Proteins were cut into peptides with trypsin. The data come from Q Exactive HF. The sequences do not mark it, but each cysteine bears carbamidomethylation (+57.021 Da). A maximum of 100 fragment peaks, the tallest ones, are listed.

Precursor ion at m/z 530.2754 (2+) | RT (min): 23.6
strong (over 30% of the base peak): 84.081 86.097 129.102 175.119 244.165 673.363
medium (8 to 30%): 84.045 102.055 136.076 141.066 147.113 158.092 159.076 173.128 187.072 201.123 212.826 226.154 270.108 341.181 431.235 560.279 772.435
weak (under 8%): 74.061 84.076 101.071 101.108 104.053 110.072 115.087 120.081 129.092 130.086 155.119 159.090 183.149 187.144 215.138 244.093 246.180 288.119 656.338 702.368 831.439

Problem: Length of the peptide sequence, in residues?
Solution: A total of 10 residues.

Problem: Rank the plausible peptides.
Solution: GETVIENAAR
Assignment confidence: near certain

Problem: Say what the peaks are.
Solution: 175.119 y1, 431.235 y4, 560.279 y5, 673.363 y6, 772.435 y7, 187.072 b2, 288.119 b3, 158.092 y1-NH3, 656.338 y6-NH3, 270.108 b3-H2O, 159.076 a2, 74.061 imm T, 84.045 imm E-H2O, 86.097 imm L/I, 102.055 imm E

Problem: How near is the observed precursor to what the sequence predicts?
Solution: Error +0.6 ppm vs. calculated m/z 530.2751.